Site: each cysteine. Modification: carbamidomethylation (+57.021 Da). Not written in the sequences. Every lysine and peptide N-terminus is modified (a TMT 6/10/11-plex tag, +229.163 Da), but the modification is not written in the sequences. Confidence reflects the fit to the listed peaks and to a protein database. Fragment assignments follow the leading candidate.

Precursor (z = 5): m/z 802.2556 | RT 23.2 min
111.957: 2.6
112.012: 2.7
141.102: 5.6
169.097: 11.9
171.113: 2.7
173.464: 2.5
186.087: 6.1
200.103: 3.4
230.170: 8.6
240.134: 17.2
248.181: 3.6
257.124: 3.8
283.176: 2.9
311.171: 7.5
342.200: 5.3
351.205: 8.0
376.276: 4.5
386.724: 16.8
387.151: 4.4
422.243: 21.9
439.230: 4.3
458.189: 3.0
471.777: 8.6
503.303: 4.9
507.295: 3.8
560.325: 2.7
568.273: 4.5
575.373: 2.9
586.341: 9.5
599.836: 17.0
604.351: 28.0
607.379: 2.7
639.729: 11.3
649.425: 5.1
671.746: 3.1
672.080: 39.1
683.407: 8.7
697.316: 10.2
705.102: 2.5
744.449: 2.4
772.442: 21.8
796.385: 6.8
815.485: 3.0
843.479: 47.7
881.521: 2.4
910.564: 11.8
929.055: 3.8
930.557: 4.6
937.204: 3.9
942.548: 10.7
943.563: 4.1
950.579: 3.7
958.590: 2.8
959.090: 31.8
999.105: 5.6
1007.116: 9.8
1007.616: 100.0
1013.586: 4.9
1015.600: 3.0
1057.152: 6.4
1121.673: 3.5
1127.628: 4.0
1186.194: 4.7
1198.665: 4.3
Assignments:
y(1) +K: 376.276
y(3) +AQ: 575.373
y(7): 1015.600
y(10)^2 +PPR: 683.407
y(12)^2 +PK: 910.564
y(12)^3: 607.379
y(13)^2 +P: 959.090
y(13)^3: 639.729
y(14)^2 +P: 1007.616
y(14)^3: 672.080
y(15)^2 +V: 1057.152
y(15)^3: 705.102
y(16)^2 +E: 1121.673
y(17)^2 +E: 1186.194
y(22)^3: 937.204
b(3) +TAT: 503.303
b(4) +T: 604.351
b(6) +PA: 772.442
b(7) +A: 843.479
b(8) +V: 942.548
b(9) +A: 1013.586
b(10) +N: 1127.628
b(11) +A: 1198.665
y(13)-17^2: 950.579
y(14)-17^2: 999.105
b(4)-18: 586.341
a(6): 744.449
a(7): 815.485
PA-28 internal: 141.102
PA internal: 169.097
AV internal: 171.113
AN internal: 186.087
AQ internal: 200.103
PAA internal: 240.134
ANA internal: 257.124
APAA internal: 311.171
QEE internal: 387.151
PAAAQ internal: 439.230
AQEE internal: 458.189
PAAAQE internal: 568.273
PPPK internal: 649.425
cleaved tag: 230.170
Candidates:
1. TATTPAAVANAPAAAQEEVPPPKPPRPLTEAQK: 0.99
PTMs: only the fixed ones
Elemental formula: C170[13C]12H299N44[15N]3O53
Error: -1.1 ppm
Explained intensity: 76%
Protein: Cyclin dependent-like protein (CTHT_0002560, G0RZD3)
Species: Chaetomium thermophilum
Measured neutral mass: 4006.242 Da

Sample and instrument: Source organism: Thermochaetoides thermophila. Conditions of this sample: strain: CGMCC 3.17990; material: mycelium; medium: CCM medium; time: 3 days growth; temperature: 30, 50 and 55 °C mixed in one TMT set; fraction: 4. The peptides come from proteins digested with trypsin. Spectra were recorded on Q Exactive Plus using HCD fragmentation.